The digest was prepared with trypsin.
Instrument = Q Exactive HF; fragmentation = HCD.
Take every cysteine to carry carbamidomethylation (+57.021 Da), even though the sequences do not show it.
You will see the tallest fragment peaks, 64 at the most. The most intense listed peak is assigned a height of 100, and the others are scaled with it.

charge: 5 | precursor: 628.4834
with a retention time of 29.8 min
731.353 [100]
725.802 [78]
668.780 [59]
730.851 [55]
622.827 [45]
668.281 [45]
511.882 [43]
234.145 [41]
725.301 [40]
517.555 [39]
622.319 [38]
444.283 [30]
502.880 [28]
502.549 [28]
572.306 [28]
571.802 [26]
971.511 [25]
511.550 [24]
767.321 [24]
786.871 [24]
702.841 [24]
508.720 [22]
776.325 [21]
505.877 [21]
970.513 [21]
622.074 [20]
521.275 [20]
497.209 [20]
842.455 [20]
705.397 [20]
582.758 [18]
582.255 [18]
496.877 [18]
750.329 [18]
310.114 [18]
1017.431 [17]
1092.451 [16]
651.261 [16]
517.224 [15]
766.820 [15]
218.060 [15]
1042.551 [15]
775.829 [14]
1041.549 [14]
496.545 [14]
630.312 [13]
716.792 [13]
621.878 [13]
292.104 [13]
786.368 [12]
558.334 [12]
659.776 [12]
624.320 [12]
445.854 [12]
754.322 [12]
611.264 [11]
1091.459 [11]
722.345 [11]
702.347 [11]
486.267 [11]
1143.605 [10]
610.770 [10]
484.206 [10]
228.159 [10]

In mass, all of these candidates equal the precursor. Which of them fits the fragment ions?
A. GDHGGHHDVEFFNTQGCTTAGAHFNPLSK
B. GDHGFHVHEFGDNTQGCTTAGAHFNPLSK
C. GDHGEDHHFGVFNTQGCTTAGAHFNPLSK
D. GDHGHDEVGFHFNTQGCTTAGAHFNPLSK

Answer: B
b and y ions that find a matching peak: 18 for A, 23 for B, 18 for C and 18 for D.

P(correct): 99%
Interpreted peaks: {"218.060": "int(GC)", "234.145": "y2", "292.104": "b3-H2O", "310.114": "b3", "444.283": "y4", "445.854": "b12^3", "508.720": "b9^2", "517.555": "b14^3", "521.275": "y10^2", "558.334": "y5", "571.802": "y11^2", "572.306": "y11^2 M+1", "582.255": "b10^2", "582.758": "b10^2 M+1", "610.770": "b11^2", "622.319": "y12^2", "651.261": "b6", "668.281": "b12^2", "668.780": "b12^2 M+1", "702.347": "y13^2", "705.397": "y6", "716.792": "b13-NH3^2", "722.345": "y14-NH3^2", "725.301": "b13^2", "730.851": "y14^2", "750.329": "b7", "766.820": "b14-H2O^2", "767.321": "b14-NH3^2", "775.829": "b14^2", "776.325": "b14^2 M+1", "786.368": "y15-NH3^2", "786.871": "y15-NH3^2 M+1", "842.455": "y7", "970.513": "y9", "971.511": "y9 M+1", "1041.549": "y10", "1042.551": "y10 M+1"}